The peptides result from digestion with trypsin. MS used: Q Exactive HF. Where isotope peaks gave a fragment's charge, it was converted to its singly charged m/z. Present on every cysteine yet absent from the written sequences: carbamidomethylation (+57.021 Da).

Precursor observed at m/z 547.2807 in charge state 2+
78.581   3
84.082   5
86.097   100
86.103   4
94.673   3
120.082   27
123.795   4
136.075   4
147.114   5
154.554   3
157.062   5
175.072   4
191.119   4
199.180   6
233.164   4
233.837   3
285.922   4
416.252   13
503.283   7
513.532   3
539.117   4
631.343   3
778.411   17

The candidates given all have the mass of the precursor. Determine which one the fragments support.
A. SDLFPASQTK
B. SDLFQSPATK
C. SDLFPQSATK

B, SDLFQSPATK.

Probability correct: 0.99
Explained peaks:
| m/z | ion |
|---|---|
| 86.097 | L/I immonium |
| 120.082 | F immonium |
| 778.411 | y7 |
| 416.252 | y4 |
| 503.283 | y5 |
| 84.082 | K-NH3 immonium |
| 147.114 | y1 |
| 175.072 | a2 |
| 631.343 | y6 |